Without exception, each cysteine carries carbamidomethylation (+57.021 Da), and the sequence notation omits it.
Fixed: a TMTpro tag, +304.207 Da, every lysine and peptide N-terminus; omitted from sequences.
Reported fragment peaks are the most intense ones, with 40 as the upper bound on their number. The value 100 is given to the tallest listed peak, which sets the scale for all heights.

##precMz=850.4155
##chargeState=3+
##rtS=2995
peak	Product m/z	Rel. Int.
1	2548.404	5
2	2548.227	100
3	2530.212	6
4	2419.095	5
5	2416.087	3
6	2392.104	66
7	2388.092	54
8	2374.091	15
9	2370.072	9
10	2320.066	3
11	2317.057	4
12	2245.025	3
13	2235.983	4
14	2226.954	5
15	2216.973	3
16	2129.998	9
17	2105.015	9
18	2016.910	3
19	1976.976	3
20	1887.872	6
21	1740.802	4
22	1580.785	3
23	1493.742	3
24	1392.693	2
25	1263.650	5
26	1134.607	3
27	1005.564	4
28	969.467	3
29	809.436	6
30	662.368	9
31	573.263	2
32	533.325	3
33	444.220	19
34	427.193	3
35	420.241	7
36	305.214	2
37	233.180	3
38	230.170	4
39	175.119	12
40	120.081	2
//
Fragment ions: 175.119 y1, 444.220 y4, 573.263 y5, 1005.564 y6, 1134.607 y7, 1263.650 y8, 1392.693 y9, 1493.742 y10, 1580.785 y11, 1740.802 y12, 1887.872 y13, 2016.910 y14, 2129.998 y15, 420.241 b1, 533.325 b2, 662.368 b3, 809.436 b4, 969.467 b5, 1976.976 b11, 427.193 y4-NH3, 120.081 F immonium, 305.214 whole tag
First choice: DLEFCSTEEEKEPGDR
Certainty: 99%
Matched intensity: 28%
Bonds covered: 13 of 15
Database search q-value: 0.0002
Source protein: La-related protein 7 (Larp7, Q5XI01)
Residues: 330-345
Measured neutral mass: 2548.225 Da
Residues the ladder does not order: P13-D15

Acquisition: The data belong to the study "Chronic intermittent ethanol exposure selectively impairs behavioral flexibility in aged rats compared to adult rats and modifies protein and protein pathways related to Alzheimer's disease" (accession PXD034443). The origin of the sample is Rattus norvegicus. Conditions of this sample: material: hippocampus; time: aged (70 weeks old at start); tmt mix: ethanol gavage and water gavage rats; fraction: 10. Digestion protease: trypsin. For these measurements the instrument was Q Exactive HF.